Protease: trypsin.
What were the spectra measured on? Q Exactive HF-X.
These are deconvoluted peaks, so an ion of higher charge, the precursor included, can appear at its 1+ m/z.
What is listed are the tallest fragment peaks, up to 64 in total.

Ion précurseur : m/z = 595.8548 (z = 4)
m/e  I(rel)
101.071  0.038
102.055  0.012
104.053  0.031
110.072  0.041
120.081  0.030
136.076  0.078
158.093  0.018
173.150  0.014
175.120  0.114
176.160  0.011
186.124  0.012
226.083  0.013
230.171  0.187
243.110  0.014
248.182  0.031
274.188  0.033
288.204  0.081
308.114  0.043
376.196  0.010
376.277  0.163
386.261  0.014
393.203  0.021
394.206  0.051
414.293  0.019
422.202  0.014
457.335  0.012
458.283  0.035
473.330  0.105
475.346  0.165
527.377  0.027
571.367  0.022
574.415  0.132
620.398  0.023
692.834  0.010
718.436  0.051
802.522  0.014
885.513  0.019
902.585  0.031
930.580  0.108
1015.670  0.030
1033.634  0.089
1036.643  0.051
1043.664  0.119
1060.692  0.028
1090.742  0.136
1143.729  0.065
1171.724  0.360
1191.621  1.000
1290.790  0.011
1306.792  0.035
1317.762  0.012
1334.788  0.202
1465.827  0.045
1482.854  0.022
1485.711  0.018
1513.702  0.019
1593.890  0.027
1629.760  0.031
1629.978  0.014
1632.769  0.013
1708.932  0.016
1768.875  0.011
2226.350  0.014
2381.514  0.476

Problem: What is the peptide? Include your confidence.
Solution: [TMT6plex]-K[TMT6plex]TNQLQYMQNVVVK[TMT6plex], 99%

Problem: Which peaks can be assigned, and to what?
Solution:
101.071 immonium Q
104.053 immonium M
136.076 immonium Y
230.171 cleaved tag
376.277 y1
457.335 y2-H2O
475.346 y2
574.415 y3
802.522 b3
902.585 a4
930.580 b4
1015.670 a5
1043.664 b5
1143.729 a6
1171.724 b6
1306.792 a7
1317.762 b7-NH3
1334.788 b7
1465.827 b8
1593.890 b9

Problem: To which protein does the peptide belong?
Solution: Bromodomain-containing protein 3 (BRD3, Q15059), residues 35 to 48.